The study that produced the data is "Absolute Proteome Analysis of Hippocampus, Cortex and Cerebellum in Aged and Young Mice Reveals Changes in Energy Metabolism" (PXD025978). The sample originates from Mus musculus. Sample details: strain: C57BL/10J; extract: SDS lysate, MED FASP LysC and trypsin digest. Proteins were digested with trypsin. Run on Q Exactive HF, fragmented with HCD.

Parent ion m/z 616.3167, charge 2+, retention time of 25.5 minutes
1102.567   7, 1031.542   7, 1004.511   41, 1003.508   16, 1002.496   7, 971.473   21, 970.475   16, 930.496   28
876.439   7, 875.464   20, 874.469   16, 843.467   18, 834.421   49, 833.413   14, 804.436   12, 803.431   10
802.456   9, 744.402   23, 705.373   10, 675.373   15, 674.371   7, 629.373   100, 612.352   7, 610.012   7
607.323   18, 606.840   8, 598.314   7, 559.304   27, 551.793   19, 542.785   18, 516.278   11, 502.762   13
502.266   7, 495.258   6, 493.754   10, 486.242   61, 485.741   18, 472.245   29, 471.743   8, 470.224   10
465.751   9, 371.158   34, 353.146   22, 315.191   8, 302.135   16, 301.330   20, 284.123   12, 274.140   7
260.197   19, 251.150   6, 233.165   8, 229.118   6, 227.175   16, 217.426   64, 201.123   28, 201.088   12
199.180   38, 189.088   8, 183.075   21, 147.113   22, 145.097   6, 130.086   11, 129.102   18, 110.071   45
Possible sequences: {"[Acetyl]-SATSVDPQRTK": "99%"}
Chemical formula: C50H86N16O20 | Explained intensity: 37% | Backbone bonds with an ion: 7 of 10 | Taxon: Mus musculus | Measured neutral mass: 1230.619 Da | Residues whose order the peaks leave open: P7-T10
Matched peaks: 129.102 = y1-H2O | 130.086 = y1-NH3 | 147.113 = y1 | 183.075 = b2-H2O | 201.088 = b2 | 274.140 = a3 | 284.123 = b3-H2O | 302.135 = b3 | 315.191 = y5++ | 371.158 = b4-H2O | 465.751 = y8++ | 470.224 = b5-H2O | 516.278 = y9++ | 542.785 = y10-H2O++ | 551.793 = y10++ | 607.323 = precursor-H2O++ | 612.352 = y5-NH3 | 629.373 = y5 | 744.402 = y6 | 843.467 = y7 | 930.496 = y8 | 1031.542 = y9 | 1102.567 = y10